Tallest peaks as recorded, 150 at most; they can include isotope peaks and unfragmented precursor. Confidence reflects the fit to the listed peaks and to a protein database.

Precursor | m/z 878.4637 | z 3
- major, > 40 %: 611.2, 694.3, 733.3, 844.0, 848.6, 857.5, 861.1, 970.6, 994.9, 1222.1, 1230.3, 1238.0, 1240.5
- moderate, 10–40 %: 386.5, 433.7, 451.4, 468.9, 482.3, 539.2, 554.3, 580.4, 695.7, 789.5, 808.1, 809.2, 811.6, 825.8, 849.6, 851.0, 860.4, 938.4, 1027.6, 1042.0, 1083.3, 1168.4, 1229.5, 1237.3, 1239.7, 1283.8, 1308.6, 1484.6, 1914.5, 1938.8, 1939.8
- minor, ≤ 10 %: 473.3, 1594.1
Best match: (tmtpro)-K(tmtpro)EQINEDTEEDGGEK(tmtpro) [0.99]
PTMs: a TMTpro tag on the N-terminus, a TMTpro tag on K1 and a TMTpro tag on K15 | Formula: C92[13C]21H184N22[15N]6O42 | Monoisotopic mass: 2632.3650 Da | Error: +1.6 ppm | Species: Mus musculus | Precursor neutral mass: 2632.369 Da | Residues whose order the peaks leave open: K1-E2, Q3-I4, E6-D7, T8-E9
Fragment annotation: 733.3 [b7^2+], 970.6 [b11^2+], 848.6 [b9^2+], 694.3 [y4], 611.2 [b5^2+], 938.4 [y6], 1083.3 [b14-H2O^2+ or b14-NH3^2+], 554.3 [b4^2+], 1168.4 [y8], 809.2 [y5], 1027.6 [b13^2+], 433.7 [b2^2+], 580.4 [y2], 811.6 [y12-H2O^2+ or y12-NH3^2+], 451.4 [y1]

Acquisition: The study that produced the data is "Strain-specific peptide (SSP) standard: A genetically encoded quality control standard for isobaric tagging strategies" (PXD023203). Taxon: Mus musculus. Digestion protease: trypsin. Spectra were acquired by CID fragmentation; the instrument was Orbitrap Eclipse. The fragment scans are low resolution (about ±0.5 m/z).